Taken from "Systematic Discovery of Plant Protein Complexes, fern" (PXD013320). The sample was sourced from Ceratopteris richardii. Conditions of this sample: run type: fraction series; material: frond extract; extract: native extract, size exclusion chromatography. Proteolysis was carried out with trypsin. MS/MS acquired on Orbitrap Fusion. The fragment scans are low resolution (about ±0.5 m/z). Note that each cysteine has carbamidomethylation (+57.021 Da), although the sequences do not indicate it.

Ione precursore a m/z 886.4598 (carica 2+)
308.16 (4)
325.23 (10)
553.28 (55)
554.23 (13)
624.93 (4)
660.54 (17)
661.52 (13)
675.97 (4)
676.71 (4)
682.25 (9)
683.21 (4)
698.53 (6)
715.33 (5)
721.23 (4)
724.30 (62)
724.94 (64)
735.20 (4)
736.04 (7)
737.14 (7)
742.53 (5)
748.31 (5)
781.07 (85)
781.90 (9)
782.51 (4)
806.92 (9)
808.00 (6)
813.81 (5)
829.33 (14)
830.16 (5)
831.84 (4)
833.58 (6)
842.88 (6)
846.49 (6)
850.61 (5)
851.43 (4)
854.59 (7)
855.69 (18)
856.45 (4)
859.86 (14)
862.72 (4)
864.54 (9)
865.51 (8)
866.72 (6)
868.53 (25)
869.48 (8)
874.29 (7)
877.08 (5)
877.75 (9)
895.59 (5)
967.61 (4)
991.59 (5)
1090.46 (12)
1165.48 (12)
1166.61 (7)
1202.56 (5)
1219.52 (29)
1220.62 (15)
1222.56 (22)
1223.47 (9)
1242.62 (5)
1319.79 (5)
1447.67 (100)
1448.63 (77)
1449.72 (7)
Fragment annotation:
y5: 553.28
y6 +E: 682.25
y10: 1165.48
y11 +G: 1222.56
y12 2+ +Q: 675.97
y13 +P: 1447.67
y13 2+: 724.30
y14 2+ +L: 781.07
y15 2+ +P: 829.33
b3 +NPL: 325.23
b10: 1090.46
b11 +E: 1219.52
b3-NH3: 308.16
b11-NH3: 1202.56
y5 isotope: 554.23
y6 isotope: 683.21
y10 isotope: 1166.61
b11 isotope: 1220.62
y11 isotope: 1223.47
y13 isotope: 1448.63
Proposed sequence: NPLPQGPTWVEPPSPR (confidence 99%)
Modified residues: none | Matched intensity: 60% | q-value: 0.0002 | Species: Ceratopteris richardii | Precursor neutral mass: 1770.905 Da | Residues whose order the peaks leave open: P7-V10, P12-R16